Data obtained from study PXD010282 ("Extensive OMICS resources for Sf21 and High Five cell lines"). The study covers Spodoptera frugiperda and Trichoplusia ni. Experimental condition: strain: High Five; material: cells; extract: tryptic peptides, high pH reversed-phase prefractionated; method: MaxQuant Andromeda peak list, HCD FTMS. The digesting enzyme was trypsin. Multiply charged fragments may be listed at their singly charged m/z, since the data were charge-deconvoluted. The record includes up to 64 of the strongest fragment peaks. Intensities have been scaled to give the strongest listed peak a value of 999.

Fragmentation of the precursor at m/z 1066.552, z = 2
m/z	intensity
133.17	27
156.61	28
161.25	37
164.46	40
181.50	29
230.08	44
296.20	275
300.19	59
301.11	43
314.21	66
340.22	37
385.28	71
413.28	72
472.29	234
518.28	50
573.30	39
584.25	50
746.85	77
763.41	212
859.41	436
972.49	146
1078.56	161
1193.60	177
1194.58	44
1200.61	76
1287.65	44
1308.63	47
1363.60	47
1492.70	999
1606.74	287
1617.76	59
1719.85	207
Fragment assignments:
y4+ 472.29
y6+ +YQ 763.41
y9+ +SLD 1078.56
y10+ +D 1193.60
y11+ +D 1308.63
y13+ +PS 1492.70
y13++ 746.85
y14+ +N 1606.74
y15+ +L 1719.85
b3+ +LSL 314.21
b4+ +V 413.28
b3-H2O+ 296.20
a4+ 385.28
Candidates, best first: {"LSLVLNPSDDSLDYQPVTR": "almost certain, 99%"}
Modifications: none | Elemental formula: C93H150N24O33 | Matched intensity: 68% | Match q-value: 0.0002 | Stretches of unproven order: L1-L3, P7-S8, S11-D13, Y14-Q15, P16-R19